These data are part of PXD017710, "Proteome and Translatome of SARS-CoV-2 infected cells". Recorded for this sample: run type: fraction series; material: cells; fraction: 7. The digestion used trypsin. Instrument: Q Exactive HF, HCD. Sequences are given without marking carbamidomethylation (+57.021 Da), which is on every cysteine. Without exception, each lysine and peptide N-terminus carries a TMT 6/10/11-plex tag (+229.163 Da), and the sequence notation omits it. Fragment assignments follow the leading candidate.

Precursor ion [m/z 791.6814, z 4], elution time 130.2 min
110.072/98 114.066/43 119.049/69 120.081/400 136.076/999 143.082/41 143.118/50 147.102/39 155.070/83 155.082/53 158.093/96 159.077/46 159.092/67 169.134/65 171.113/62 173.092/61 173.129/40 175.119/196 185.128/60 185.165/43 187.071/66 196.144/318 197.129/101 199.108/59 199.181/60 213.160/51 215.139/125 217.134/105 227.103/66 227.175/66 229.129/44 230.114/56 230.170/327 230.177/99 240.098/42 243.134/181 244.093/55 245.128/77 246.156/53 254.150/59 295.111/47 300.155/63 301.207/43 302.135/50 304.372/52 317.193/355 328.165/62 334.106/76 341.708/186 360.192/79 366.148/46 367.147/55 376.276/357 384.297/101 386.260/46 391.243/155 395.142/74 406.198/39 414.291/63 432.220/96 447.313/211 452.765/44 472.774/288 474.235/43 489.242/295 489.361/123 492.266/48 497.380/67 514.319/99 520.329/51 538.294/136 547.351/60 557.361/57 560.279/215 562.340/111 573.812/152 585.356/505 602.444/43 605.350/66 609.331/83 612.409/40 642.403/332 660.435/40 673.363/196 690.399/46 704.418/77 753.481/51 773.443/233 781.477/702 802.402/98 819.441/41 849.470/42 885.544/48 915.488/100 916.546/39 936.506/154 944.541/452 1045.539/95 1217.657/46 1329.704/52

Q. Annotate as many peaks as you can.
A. imm. Y (136.076) | y1-NH3+ (158.093) | y1+ (175.119) | y2-NH3+ (229.129) | tag ion (230.170) | AGN(+0.98) internal (244.093) | y2+ (246.156) | TAE internal (302.135) | y3+ (317.193) | PVY internal (360.192) | YMA internal (366.148) | b2+ (386.260) | LEY internal (406.198) | y4+ (432.220) | y5+ (489.242) | b4+ (514.319) | a5+ (557.361) | y6+ (560.279) | b5+ (585.356) | y7+ (673.363) | a7+ (753.481) | b7+ (781.477) | y8+ (802.402) | y9+ (915.488) | a8+ (916.546) | b8+ (944.541) | b11+ (1217.657) | y13+ (1329.704)

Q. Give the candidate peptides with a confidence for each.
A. VGAGAPVYMAAVLEYLTAEILELAGN(+0.98)AAR (0.99)